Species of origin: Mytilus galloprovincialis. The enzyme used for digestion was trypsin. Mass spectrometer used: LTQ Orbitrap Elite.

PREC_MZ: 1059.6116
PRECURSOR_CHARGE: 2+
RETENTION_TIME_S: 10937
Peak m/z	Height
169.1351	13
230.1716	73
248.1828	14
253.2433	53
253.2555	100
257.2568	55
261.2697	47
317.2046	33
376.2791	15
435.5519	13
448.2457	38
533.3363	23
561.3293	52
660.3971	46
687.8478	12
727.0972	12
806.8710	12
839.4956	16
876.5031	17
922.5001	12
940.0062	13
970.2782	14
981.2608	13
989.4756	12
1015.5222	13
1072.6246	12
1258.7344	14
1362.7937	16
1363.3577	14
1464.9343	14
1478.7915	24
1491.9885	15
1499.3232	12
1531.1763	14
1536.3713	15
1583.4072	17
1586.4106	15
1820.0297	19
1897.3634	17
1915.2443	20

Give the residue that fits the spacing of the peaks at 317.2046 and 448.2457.
Spacing 131.0411 -> methionine (M), residue mass 131.0405.

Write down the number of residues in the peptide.
A total of 15 residues.

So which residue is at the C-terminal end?
Lysine, K.

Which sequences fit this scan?
(+229.16)-SMLVWSLPVIDASNK(+229.16) (confident)

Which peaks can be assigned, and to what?
230.17 -> tag ion; 317.20 -> b1+; 376.28 -> y1+; 448.25 -> b2+; 533.34 -> a3+; 561.33 -> b3+; 660.40 -> b4+; 876.50 -> y6+; 1072.62 -> y8+

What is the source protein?
Coatomer subunit delta (MGAL_10B042941, A0A8B6E248), residues 456 to 470.

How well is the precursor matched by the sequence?
Calculation gives m/z 1059.6053, hence an error of +5.9 ppm.